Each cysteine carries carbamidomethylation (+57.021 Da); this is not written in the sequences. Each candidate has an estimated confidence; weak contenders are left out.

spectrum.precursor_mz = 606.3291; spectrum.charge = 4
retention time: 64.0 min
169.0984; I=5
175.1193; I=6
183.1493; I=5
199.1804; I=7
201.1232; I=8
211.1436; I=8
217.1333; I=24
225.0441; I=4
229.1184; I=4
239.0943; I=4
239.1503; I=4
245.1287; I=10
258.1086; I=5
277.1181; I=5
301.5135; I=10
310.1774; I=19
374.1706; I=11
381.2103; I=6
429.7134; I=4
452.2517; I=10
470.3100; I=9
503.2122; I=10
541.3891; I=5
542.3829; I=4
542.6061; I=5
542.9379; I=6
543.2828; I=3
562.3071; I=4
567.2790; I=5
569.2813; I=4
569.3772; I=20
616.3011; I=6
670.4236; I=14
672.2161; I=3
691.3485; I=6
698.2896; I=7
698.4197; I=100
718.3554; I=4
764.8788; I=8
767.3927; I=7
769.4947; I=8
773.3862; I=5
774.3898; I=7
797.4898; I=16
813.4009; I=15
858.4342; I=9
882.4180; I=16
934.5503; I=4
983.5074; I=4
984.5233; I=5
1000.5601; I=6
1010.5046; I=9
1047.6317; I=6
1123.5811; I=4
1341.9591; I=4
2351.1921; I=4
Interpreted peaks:
ion	m/z
y_2 +YK	310.1774
y_3 +A	381.2103
y_4 +A	452.2517
y_5 +D	567.2790
y_7 +SL	767.3927
y_8 +D	882.4180
y_9 +K	1010.5046
y_10 +L	1123.5811
y_10++	562.3071
y_12++ +EE	691.3485
y_13++ +F	764.8788
y_14++ +P	813.4009
y_14+++	542.6061
b_4	470.3100
b_5 +V	569.3772
b_6 +E	698.4197
b_7 +V	797.4898
b_2-NH3	239.1503
a_6	670.4236
a_7	769.4947
internal TV	201.1232
internal PF-CO	217.1333
internal VE	229.1184
internal PF	245.1287
internal DAA	258.1086
internal FE	277.1181
internal PFE	374.1706
internal PFEE	503.2122
internal PFEEL	616.3011
y_14+++ iso1	542.9379
First choice: VRLTVEVPFEELKDSLDAAYK (near certain, 99%)
PTMs: none
Chemical formula: C110H176N26O35
Monoisotopic mass: 2421.2791 Da
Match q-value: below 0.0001
From protein: Trigger factor (tig, A0ABY6I559)
Position in protein: 13-33
Residues whose order the peaks leave open: V1-T4, S15-L16, Y20-K21

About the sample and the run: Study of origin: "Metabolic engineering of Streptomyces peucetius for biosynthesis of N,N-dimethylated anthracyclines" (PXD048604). Source species: Streptomyces peucetius subsp. caesius. Proteins were subjected to digestion with trypsin. Data were collected with HCD fragmentation on Q Exactive HF.